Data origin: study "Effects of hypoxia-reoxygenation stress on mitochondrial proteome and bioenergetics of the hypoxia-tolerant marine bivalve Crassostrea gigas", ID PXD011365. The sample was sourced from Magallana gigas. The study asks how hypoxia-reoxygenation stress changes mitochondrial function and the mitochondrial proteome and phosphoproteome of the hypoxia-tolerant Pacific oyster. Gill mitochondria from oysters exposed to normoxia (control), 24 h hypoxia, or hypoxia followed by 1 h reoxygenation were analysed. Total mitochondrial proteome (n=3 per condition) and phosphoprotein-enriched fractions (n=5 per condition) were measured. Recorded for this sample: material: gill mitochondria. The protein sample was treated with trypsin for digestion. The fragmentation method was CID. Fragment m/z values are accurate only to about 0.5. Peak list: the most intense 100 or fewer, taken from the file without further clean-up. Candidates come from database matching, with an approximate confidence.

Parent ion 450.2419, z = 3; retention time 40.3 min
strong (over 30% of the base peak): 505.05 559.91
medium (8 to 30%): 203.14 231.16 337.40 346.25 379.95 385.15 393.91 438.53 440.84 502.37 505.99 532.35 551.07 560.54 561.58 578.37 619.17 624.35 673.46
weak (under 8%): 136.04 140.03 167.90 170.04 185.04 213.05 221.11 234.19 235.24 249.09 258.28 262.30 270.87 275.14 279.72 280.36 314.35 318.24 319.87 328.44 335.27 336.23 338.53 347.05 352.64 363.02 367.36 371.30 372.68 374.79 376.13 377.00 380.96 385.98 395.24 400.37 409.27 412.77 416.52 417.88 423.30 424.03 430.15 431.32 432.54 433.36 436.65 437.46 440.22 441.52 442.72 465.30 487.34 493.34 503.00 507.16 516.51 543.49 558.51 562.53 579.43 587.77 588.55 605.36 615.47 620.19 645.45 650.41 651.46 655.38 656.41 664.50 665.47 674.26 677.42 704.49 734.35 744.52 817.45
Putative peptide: TEDMKVLTLGNK
Probability correct: 99%
Mass error: -2.2 ppm
Matched intensity: 29%
Precursor neutral mass: 1347.704 Da
Order taken from the database: M4-K5, L9-K12
Fragment assignments: y4 at 431.32; y5 at 532.35; y6 at 645.45; y7 at 744.52; y9++ at 502.37; y10++ at 559.91; y11++ at 624.35; b2 at 231.16; b3 at 346.25; b7 at 817.45; b7++ at 409.27; y10-H2O++ at 551.07; a2 at 203.14